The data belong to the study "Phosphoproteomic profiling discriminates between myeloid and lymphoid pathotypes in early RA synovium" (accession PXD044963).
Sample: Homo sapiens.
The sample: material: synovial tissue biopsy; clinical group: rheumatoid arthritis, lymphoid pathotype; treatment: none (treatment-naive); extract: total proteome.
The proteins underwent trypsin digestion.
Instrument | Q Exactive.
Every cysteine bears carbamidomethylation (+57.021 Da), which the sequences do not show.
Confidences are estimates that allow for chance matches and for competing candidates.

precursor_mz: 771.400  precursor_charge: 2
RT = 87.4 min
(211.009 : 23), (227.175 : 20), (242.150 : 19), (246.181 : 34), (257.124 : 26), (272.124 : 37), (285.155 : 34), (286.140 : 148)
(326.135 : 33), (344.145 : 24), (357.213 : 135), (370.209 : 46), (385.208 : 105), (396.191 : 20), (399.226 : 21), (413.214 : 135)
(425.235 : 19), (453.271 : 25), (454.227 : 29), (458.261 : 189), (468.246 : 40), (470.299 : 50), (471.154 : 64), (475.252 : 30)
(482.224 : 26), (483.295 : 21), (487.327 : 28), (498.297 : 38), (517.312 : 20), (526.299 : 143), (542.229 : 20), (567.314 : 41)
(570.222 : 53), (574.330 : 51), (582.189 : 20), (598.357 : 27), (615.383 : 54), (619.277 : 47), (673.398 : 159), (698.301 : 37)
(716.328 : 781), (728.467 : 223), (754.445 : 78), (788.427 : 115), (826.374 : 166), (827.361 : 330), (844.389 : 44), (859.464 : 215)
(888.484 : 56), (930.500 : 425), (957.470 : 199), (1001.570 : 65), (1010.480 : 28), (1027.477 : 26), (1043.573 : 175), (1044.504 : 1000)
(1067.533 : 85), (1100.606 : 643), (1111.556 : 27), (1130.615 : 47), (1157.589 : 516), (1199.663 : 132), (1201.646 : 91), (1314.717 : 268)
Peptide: unidentified